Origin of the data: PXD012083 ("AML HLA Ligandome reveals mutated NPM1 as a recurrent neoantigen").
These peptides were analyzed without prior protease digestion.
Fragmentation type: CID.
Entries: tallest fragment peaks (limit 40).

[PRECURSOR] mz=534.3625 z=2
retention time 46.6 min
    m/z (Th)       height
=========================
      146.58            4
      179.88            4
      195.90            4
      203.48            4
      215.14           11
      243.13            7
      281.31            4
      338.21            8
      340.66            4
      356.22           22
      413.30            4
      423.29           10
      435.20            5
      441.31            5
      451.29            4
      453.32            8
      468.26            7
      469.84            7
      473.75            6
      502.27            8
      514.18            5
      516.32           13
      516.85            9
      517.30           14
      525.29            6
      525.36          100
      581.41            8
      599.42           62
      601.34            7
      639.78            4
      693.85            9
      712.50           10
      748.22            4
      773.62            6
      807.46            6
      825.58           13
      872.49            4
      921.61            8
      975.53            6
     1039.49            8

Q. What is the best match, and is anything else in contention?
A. ELLIPVKKK - 99%

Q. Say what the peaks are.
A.
ion	m/z
y5	599.42
y6	712.50
y7	825.58
y7++	413.30
y8++	469.84
b2	243.13
b3	356.22
b8	921.61
b3-H2O	338.21
b4-H2O	451.29
a2	215.14
precursor-H2O++	525.36
internal-LIPV	423.29
internal-PVKK	453.32

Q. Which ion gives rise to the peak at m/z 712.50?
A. At m/z 712.50: y6, corresponding to the last 6 residues (IPVKKK), charge 1+.